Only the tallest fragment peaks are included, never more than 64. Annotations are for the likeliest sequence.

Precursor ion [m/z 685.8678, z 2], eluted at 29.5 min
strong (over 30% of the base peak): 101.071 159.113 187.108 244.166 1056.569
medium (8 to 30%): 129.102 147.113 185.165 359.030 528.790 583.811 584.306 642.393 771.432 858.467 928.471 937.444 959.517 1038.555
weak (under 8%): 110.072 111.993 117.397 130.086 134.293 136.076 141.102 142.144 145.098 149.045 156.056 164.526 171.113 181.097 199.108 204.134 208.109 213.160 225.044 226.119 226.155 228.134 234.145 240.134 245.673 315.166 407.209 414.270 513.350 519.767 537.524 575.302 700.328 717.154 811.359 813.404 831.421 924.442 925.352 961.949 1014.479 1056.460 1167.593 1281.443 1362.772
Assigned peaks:
147.113  y1 +K
244.166  y2 +P
513.350  y4 +RI
642.393  y5 +E
771.432  y6 +E
858.467  y7 +S
959.517  y8 +T
1056.569  y9 +P
528.790  y9++
187.108  b2 +SV
315.166  b3 +Q
1014.479  b9
129.102  y1-H2O
130.086  y1-NH3
226.155  y2-H2O
1038.555  y9-H2O
1167.593  y10-NH3
583.811  y10-H2O++
584.306  y10-NH3++
159.113  a2
171.113  PT-CO internal
181.097  PT-H2O internal
199.108  PT internal
226.119  QP internal
228.134  VQ internal
700.328  PTSEER internal
101.071  imm Q
ID: SVQPTSEERIPK
Certainty: very high, 99%
Alternatives: none in contention
Mods: none; Calculated mass: 1369.7201 Da; Source protein: Septin-9 (Septin9, Q80UG5); Protein positions: 325-336; Order not fixed by the main ion series: S1-V2

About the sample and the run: Sample source (organism): Mus musculus. Conditions of this sample: fraction: SAX fraction pH 11. Cleavage enzyme: trypsin. Spectra were acquired by HCD fragmentation.